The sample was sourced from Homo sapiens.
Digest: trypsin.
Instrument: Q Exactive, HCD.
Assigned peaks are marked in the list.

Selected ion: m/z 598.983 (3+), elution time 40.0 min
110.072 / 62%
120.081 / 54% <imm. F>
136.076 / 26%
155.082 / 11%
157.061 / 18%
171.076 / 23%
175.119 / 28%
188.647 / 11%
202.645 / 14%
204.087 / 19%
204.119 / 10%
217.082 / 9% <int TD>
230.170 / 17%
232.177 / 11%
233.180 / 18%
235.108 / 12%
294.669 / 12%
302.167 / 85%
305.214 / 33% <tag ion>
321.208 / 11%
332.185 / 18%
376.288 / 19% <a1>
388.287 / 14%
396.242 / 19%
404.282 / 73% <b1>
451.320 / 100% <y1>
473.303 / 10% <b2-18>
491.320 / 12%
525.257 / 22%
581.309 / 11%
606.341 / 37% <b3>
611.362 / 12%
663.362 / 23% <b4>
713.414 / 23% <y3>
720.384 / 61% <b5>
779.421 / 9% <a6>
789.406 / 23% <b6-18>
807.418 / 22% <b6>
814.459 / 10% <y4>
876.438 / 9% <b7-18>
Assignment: (tmtpro)-VSDGGSSSTDFK(tmtpro) (0.99)
Modified residues: a TMTpro tag on the N-terminus and a TMTpro tag on K12
Theoretical neutral mass: 1793.9293 Da
Cleavages seen: 8 of 11
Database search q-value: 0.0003
Organism: Homo sapiens
Measured neutral mass: 1793.927 Da
Stretches of unproven order: S2-D3, D10-F11